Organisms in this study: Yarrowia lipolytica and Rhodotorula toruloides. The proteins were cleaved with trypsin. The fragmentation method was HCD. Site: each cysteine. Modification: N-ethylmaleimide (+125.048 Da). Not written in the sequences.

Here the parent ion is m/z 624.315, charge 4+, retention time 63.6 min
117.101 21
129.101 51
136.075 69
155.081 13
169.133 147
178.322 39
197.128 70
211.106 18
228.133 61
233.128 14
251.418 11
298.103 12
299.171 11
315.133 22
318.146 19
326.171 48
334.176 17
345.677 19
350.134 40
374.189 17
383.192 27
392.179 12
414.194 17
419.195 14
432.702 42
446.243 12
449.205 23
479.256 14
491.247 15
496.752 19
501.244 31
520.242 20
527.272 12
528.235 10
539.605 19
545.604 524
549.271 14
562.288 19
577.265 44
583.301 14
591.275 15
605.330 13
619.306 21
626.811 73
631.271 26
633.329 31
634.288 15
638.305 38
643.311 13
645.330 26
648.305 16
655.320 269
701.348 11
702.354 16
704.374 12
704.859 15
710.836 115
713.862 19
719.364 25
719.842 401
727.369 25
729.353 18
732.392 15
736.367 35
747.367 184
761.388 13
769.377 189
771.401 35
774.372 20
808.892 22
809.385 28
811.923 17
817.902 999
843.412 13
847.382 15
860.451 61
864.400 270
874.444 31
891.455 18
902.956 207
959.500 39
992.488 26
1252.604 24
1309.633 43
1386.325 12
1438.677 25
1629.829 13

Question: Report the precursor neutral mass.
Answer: 2493.231 Da, obtained as 4 × (m/z − 1.00728).

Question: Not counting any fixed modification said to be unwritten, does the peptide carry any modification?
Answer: The answer is no.

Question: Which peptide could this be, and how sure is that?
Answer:
* VQADYLGLPVEGPYKPEHYRY (99%)

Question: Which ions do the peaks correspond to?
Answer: y3+ 501.244; y4+ 638.305; y6+ 864.400; y6++ 432.702; y7+ 992.488; y7++ 496.752; y9+ 1252.604; y9++ 626.811; y10+ 1309.633; y10++ 655.320; y11+ 1438.677; y11++ 719.842; y12++ 769.377; y13++ 817.902; y13+++ 545.604; y14++ 874.444; y14+++ 583.301; y15++ 902.956; y16++ 959.500; b2+ 228.133; b3+ 299.171; b4+ 414.194; b5+ 577.265; b7+ 747.367; b8+ 860.451; y6-NH3+ 847.382; y11-H2O++ 710.836; y13-H2O++ 808.892; y13-NH3++ 809.385; b2-NH3+ 211.106; b7-H2O+ 729.353; a5+ 549.271; internal GP 155.081; internal PV-CO 169.133; internal PV 197.128; internal QAD 315.133; internal GPY 318.146; internal PVE 326.171; internal YLG 334.176; internal ADY 350.134; internal PVEG 383.192; internal DYL 392.179; internal GPYK 446.243; internal DYLG 449.205; internal PVEGPY 643.311; immonium Y 136.075

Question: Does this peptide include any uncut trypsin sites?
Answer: Yes: after R20 (1 in all).